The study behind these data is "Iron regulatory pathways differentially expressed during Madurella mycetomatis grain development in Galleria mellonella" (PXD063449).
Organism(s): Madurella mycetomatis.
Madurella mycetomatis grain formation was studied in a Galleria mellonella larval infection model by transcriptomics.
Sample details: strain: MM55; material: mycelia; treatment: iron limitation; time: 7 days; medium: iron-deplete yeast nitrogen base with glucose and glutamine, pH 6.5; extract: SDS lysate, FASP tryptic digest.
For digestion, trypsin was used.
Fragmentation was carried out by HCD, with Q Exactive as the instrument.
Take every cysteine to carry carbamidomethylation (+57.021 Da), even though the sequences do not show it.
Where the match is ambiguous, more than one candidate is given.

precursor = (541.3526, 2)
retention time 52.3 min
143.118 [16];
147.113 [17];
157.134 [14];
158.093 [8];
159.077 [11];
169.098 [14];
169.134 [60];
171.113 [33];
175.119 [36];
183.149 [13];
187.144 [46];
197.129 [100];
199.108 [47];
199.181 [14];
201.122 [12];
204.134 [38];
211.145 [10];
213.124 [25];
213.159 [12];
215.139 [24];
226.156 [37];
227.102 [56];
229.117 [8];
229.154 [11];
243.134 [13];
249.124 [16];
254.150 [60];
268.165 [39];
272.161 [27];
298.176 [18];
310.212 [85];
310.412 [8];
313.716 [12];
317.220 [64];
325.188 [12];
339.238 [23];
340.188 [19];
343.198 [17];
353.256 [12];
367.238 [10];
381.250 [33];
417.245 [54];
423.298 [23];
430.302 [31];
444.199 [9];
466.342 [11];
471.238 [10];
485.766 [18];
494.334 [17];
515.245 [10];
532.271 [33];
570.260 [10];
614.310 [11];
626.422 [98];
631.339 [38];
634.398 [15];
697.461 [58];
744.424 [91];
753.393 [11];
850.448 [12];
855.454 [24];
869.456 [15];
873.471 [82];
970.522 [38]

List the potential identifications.
IGTLAPVILGK, probability 0.99

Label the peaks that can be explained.
143.118: a2, 147.113: y1, 171.113: b2, 204.134: y2, 254.150: b3-18, 268.165: internal APV, 272.161: b3, 310.212: internal PVI, 313.716: y6^2, 317.220: y3, 343.198: internal GTLA, 367.238: b4-18, 381.250: internal LAPV, 423.298: internal PVIL, 430.302: y4, 626.422: y6, 634.398: b7-18, 697.461: y7

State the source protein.
Nonsense-mediated mRNA decay protein 5 (MMYC01_208318, A0A175VXH3), residues 447 to 457.

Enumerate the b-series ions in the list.
b2 and b3.